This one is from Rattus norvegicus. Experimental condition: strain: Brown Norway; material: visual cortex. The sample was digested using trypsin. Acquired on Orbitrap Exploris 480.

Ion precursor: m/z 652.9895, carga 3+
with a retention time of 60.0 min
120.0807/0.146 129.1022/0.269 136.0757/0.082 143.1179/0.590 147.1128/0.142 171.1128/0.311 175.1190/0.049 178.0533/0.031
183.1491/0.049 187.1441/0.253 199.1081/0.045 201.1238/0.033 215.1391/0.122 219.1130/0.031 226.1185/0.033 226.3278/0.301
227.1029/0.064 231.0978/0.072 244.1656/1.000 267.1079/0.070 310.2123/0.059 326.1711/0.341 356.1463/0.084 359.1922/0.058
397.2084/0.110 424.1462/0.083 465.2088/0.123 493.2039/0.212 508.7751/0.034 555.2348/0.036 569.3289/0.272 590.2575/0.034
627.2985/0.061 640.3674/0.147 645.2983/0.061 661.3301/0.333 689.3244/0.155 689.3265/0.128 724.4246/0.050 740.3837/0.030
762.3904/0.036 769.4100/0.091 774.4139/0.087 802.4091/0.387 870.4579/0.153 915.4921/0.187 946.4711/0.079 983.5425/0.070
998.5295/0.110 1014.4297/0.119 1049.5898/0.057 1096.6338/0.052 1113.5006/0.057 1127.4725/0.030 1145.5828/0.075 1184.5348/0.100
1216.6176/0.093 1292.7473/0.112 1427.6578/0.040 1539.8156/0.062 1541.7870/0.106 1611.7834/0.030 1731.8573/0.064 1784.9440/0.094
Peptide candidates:
#1 TLMALGSVAVTKDDGC(+57.02)YR (90%)
Theoretical neutral mass: 1955.9445 Da | Protein: Transgelin-3 (Tagln3, P37805) | Protein positions: 128-145 | Organism: Rattus norvegicus | Measured neutral mass: 1955.947 Da
Ions assigned:
* 136.0757 = imm Y
* 175.1190 = y1
* 187.1441 = a2
* 215.1391 = b2
* 555.2348 = y4
* 1014.4297 = y8
* 1113.5006 = y9
* 1184.5348 = y10
* 1427.6578 = y13
* 1611.7834 = y15